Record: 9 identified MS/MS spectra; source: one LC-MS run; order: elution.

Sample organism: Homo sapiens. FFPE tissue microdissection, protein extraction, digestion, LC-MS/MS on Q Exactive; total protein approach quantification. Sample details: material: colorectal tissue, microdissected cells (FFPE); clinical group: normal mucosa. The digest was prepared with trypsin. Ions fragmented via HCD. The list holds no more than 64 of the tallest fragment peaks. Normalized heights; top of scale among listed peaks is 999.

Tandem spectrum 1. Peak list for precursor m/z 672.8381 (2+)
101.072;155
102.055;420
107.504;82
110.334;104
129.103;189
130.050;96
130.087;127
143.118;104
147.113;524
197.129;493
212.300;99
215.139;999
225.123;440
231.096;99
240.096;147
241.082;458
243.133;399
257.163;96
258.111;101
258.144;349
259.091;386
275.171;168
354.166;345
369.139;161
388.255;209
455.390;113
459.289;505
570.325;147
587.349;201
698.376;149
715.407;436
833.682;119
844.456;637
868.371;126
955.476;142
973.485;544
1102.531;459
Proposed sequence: Q(deam)LEEEQQALQK (99%)
Theoretical neutral mass: 1343.6569 Da | Share of listed intensity explained: 83% | Backbone bonds with an ion: 9 of 10 | Stretches of unproven order: Q1-L2
Fragment assignments: 215.139 = a2, 844.456 = y7, 973.485 = y8, 147.113 = y1, 459.289 = y4, 1102.531 = y9, 241.082 = EE-H2O internal, 225.123 = b2-H2O, 715.407 = y6, 102.055 = a1, 243.133 = b2, 259.091 = EE internal, 258.144 = y2-NH3, 354.166 = b3-H2O, 388.255 = y3, 587.349 = y5, 129.103 = y1-H2O, 275.171 = y2, 101.072 = Imm-Q, 698.376 = y6-NH3, 570.325 = y5-NH3, 955.476 = y8-H2O, 130.087 = y1-NH3, 868.371 = b7-H2O, 231.096 = EE-CO internal

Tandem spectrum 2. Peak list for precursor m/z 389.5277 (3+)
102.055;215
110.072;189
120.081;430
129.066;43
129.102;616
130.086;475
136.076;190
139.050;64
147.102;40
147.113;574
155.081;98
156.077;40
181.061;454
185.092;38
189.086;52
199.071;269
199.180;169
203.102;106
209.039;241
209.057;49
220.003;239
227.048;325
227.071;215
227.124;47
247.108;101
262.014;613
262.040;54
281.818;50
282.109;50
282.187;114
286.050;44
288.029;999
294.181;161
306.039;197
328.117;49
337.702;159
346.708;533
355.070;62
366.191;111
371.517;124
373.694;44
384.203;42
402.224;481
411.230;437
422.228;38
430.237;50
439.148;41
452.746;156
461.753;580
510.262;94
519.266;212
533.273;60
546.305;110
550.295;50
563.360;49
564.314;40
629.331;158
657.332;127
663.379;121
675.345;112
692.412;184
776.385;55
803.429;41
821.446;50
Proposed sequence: EN(deam)TEERLFK (99%)
Theoretical neutral mass: 1165.5615 Da | Share of listed intensity explained: 48% | Backbone bonds with an ion: 7 of 8 | Stretches of unproven order: R6-L7
Fragment assignments: 129.102 = y1-H2O, 461.753 = y7(2+), 147.113 = y1, 346.708 = y5(2+), 402.224 = y6-H2O(2+), 130.086 = y1-NH3, 411.230 = y6(2+), 120.081 = Imm-F, 102.055 = a1, 519.266 = y8(2+), 692.412 = y5, 294.181 = y2, 337.702 = y5-H2O(2+), 452.746 = y7-H2O(2+), 282.187 = y4(2+), 546.305 = ERLF internal, 510.262 = y8-H2O(2+), 821.446 = y6, 563.360 = y4, 328.117 = b3-H2O

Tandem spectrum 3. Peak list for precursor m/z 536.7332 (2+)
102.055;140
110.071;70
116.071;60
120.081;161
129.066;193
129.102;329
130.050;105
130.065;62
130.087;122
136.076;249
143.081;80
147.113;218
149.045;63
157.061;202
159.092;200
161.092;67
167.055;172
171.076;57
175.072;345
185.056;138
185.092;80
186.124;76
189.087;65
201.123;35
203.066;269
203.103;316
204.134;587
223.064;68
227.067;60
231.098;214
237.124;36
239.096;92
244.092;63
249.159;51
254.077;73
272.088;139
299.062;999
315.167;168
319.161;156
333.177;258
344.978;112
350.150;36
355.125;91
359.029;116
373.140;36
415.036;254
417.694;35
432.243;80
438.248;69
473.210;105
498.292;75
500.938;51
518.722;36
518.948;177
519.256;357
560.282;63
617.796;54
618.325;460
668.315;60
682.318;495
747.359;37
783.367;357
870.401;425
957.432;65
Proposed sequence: N(deam)SSTYWEGK (99%)
Theoretical neutral mass: 1071.4509 Da | Share of listed intensity explained: 50% | Backbone bonds with an ion: 8 of 8 | Stretches of unproven order: none
Fragment assignments: 204.134 = y2, 682.318 = y5, 870.401 = y7, 783.367 = y6, 519.256 = y4, 175.072 = a2, 129.102 = y1-H2O, 203.066 = b2, 333.177 = y3, 136.076 = Imm-Y, 147.113 = y1, 159.092 = Imm-W, 315.167 = y3-H2O, 102.055 = Imm-E, 272.088 = b3-H2O, 185.056 = b2-H2O, 130.087 = y1-NH3, 186.124 = y2-H2O, 161.092 = ST-CO internal, 957.432 = y8, 189.087 = ST internal, 171.076 = ST-H2O internal, 373.140 = b4-H2O, 350.150 = YW internal

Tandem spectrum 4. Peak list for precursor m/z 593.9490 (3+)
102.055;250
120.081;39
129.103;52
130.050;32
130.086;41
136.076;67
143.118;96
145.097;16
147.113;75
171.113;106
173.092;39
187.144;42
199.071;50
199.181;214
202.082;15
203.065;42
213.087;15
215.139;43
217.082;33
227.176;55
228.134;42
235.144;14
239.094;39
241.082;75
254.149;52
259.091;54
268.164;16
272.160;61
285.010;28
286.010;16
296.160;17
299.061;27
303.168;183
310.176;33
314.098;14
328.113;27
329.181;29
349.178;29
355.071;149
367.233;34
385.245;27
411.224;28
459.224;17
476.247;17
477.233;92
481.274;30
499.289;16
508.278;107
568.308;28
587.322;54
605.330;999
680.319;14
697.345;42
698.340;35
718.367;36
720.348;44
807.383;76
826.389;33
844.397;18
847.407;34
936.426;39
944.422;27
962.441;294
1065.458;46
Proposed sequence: VATLNSEEESDPPTYK (99%)
Theoretical neutral mass: 1778.8210 Da | Share of listed intensity explained: 72% | Backbone bonds with an ion: 13 of 15 | Stretches of unproven order: V1-A2, S6-E7
Fragment assignments: 605.330 = y5, 102.055 = Imm-E, 303.168 = y5(2+), 508.278 = y4, 171.113 = b2, 143.118 = a2, 807.383 = y7, 241.082 = EE-H2O internal, 147.113 = y1, 136.076 = Imm-Y, 272.160 = b3, 587.322 = y5-H2O, 259.091 = EE internal, 129.103 = y1-H2O, 254.149 = b3-H2O, 199.071 = SE-H2O internal, 1065.458 = y9, 720.348 = y6, 215.139 = TL internal, 187.144 = TL-CO internal, 228.134 = LN internal, 203.065 = SD internal, 697.345 = b7-H2O, 130.086 = y1-NH3, 173.092 = AT internal, 936.426 = y8, 698.340 = b7-NH3, 367.233 = b4-H2O, 826.389 = b8-H2O, 217.082 = SE internal, 310.176 = y2, 481.274 = b5-H2O, 329.181 = TLN internal, 411.224 = y3, 568.308 = b6-H2O, 385.245 = b4, 844.397 = b8, 296.160 = PPT internal, 459.224 = PPTY internal, 145.097 = AT-CO internal, 499.289 = b5, 202.082 = NS internal, 213.087 = DP internal

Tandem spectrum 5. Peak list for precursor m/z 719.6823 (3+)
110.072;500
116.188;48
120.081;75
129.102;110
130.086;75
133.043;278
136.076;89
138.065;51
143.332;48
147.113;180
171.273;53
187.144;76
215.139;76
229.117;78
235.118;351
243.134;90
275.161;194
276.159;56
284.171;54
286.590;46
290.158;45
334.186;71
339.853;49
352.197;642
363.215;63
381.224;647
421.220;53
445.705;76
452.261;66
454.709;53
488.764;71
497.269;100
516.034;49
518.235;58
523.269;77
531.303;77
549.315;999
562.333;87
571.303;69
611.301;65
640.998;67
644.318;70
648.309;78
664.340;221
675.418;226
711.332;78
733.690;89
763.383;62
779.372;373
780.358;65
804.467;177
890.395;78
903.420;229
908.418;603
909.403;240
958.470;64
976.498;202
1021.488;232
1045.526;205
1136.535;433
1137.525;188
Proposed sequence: TLHPLLEDGC(cam)IEDDPAPHK (99%)
Theoretical neutral mass: 2156.0208 Da | Share of listed intensity explained: 76% | Backbone bonds with an ion: 15 of 18 | Stretches of unproven order: T1-L2, P4-L5, D8-G9
Fragment assignments: 549.315 = y5, 381.224 = y3, 352.197 = b3, 908.418 = y8, 110.072 = Imm-H, 1136.535 = b10, 779.372 = y7, 235.118 = HP internal, 133.043 = Imm-C(cam), 1021.488 = y9, 903.420 = y16(2+), 675.418 = b6, 664.340 = y6, 976.498 = b9, 275.161 = y5(2+), 147.113 = y1, 804.467 = b7, 129.102 = y1-H2O, 243.134 = LE internal, 562.333 = b5, 890.395 = y8-H2O, 445.705 = y8-H2O(2+), 187.144 = a2, 215.139 = b2, 130.086 = y1-NH3, 334.186 = b3-H2O, 488.764 = b9(2+), 452.261 = y4, 363.215 = y3-H2O, 284.171 = y2, 454.709 = y8(2+)

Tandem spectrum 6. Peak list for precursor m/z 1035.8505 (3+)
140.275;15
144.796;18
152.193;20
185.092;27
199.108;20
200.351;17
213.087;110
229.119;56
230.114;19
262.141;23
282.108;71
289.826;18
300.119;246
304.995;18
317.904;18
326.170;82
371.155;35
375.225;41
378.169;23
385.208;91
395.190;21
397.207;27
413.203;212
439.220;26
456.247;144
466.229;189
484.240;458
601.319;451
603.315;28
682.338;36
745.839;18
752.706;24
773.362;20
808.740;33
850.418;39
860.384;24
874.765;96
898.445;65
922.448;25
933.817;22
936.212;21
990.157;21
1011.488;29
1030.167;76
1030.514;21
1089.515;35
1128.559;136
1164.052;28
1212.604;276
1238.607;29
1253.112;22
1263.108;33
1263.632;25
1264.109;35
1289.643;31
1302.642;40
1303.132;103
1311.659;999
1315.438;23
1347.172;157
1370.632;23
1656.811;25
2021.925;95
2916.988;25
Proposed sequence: SPDLAPTPAPQSTPRNTVSQSISGDPEIDK (90%)
Theoretical neutral mass: 3104.5262 Da | Share of listed intensity explained: 80% | Backbone bonds with an ion: 11 of 29 | Stretches of unproven order: S1-P2, P6-T7, P8-A9, P10-T13, P14-S23, G24-D25, P26-E27, D29-K30
Fragment assignments: 1311.659 = y25(2+), 484.240 = b5, 601.319 = y5, 1212.604 = y23(2+), 300.119 = b3, 413.203 = b4, 466.229 = b5-H2O, 1347.172 = y26(2+), 456.247 = a5, 1128.559 = y21(2+), 213.087 = PD internal, 1303.132 = y25-NH3(2+), 385.208 = a4, 326.170 = PDL internal, 1030.167 = precursor-NH3(3+), 282.108 = b3-H2O, 229.119 = DL internal, 375.225 = y3, 1302.642 = y25-H2O(2+), 682.338 = b7, 397.207 = PDLA internal, 185.092 = b2, 1263.632 = b13, 262.141 = y2, 1253.112 = b25(2+), 395.190 = b4-H2O, 199.108 = PT internal, 773.362 = y7

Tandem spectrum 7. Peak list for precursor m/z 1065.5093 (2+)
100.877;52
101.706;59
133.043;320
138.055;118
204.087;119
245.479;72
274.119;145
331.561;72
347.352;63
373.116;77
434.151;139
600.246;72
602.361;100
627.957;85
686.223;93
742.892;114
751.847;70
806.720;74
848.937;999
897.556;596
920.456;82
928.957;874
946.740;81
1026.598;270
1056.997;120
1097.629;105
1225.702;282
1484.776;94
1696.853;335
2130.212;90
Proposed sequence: SWC(cam)PDC(cam)VQAEPVVREGLK (90%)
Theoretical neutral mass: 2129.0034 Da | Share of listed intensity explained: 82% | Backbone bonds with an ion: 8 of 17 | Stretches of unproven order: S1-W2, P4-D5, C6-V7, P11-V13, R14-K18
Fragment assignments: 848.937 = y15(2+), 928.957 = y16(2+), 897.556 = y8, 1696.853 = y15, 133.043 = Imm-C(cam), 1225.702 = y11, 1026.598 = y9, 274.119 = b2, 434.151 = b3, 1056.997 = precursor-NH3(2+), 742.892 = y13(2+), 1097.629 = y10, 602.361 = y5, 1484.776 = y13, 920.456 = y16-NH3(2+), 373.116 = C(cam)PD internal, 600.246 = PDC(cam)VQ internal

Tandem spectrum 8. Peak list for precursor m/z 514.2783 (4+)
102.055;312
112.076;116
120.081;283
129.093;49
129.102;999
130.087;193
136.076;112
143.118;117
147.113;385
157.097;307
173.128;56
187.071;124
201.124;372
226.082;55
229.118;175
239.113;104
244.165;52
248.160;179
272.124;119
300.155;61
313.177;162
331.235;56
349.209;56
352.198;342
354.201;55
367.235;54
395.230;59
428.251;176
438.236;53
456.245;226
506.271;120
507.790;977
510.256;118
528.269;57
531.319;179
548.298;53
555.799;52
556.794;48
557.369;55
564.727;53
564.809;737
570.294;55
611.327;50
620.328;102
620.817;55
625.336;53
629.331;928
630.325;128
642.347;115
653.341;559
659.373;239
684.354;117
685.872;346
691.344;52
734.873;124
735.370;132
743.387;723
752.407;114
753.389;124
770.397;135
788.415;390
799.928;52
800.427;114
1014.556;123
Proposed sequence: GVEGLIDIENPNRVAQTTK (99%)
Theoretical neutral mass: 2053.0804 Da | Share of listed intensity explained: 63% | Backbone bonds with an ion: 11 of 18 | Stretches of unproven order: G1-V2, E3-L5, P11-V14, A15-Q16
Fragment assignments: 129.102 = a2, 507.790 = y9(2+), 629.331 = y11(2+), 564.809 = y10(2+), 743.387 = y13(2+), 147.113 = y1, 201.124 = VE-CO internal, 685.872 = y12(2+), 102.055 = Imm-E, 157.097 = b2, 456.245 = b5, 130.087 = y1-NH3, 248.160 = y2, 428.251 = a5, 229.118 = VE internal, 735.370 = y13-NH3(2+) isotope, 187.071 = EG internal, 734.873 = y13-NH3(2+), 684.354 = b7, 620.328 = y11-H2O(2+), 300.155 = EGL internal, 349.209 = y3, 620.817 = y11-NH3(2+), 548.298 = y5, 438.236 = b5-H2O, 555.799 = y10-H2O(2+), 799.928 = y14(2+)

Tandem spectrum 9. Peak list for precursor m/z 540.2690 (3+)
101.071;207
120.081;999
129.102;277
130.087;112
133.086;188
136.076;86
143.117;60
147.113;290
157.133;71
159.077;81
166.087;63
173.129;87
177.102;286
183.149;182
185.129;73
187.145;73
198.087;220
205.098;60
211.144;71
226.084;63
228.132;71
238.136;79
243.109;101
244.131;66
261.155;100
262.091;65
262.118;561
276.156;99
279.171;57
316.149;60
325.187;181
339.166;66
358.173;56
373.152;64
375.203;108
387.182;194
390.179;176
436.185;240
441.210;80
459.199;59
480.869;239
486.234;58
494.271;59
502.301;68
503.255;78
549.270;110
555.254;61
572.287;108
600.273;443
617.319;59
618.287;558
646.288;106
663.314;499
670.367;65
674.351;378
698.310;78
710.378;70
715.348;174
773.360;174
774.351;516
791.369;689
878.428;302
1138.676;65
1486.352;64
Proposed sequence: QNFIDPLQNLC(cam)EK (99%)
Theoretical neutral mass: 1617.7821 Da | Share of listed intensity explained: 66% | Backbone bonds with an ion: 11 of 12 | Stretches of unproven order: Q1-N2
Fragment assignments: 120.081 = Imm-F, 791.369 = y6, 262.118 = NF internal, 618.287 = b5, 774.351 = y6-NH3, 663.314 = y5, 600.273 = b5-H2O, 147.113 = y1, 129.102 = y1-H2O, 436.185 = y3, 101.071 = a1, 387.182 = y6-H2O(2+), 183.149 = PL-CO internal, 390.179 = b3, 715.348 = b6, 773.360 = y6-H2O, 130.087 = y1-NH3, 549.270 = y4, 375.203 = NFI internal, 646.288 = y5-NH3, 243.109 = b2, 276.156 = y2, 698.310 = b6-NH3, 503.255 = b4, 211.144 = PL internal, 228.132 = NL internal, 373.152 = b3-NH3, 226.084 = b2-NH3, 486.234 = b4-NH3